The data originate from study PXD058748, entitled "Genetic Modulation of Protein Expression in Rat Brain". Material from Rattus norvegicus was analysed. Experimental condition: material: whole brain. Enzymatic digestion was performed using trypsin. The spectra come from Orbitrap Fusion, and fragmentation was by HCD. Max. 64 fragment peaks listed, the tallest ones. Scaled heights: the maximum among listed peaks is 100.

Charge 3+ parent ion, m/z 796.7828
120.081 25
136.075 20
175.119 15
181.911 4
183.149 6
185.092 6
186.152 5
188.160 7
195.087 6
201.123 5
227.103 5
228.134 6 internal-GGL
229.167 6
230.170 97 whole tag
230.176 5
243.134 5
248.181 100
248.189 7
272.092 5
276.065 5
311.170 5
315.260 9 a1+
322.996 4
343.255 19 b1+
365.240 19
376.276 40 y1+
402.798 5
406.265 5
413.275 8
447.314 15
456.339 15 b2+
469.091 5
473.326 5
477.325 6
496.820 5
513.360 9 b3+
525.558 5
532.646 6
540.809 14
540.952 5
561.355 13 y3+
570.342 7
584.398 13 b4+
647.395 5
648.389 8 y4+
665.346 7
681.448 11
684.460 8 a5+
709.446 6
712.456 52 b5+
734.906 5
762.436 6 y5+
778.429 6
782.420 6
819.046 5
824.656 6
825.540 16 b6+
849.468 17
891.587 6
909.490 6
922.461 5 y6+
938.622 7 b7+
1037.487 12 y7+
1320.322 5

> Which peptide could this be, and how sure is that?
  [TMT6plex]-LLGAQLLSGGLVDC[Carbamidomethyl]NSGQK[TMT6plex] (0.99)

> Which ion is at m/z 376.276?
The ion observed at m/z 376.276 is y1+. It represents the last residue (K), charge 1+.

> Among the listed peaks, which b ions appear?
b1, b2, b3, b4, b5, b6 and b7.

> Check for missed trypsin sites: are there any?
No, none.

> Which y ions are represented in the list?
y1, y3, y4, y5, y6 and y7.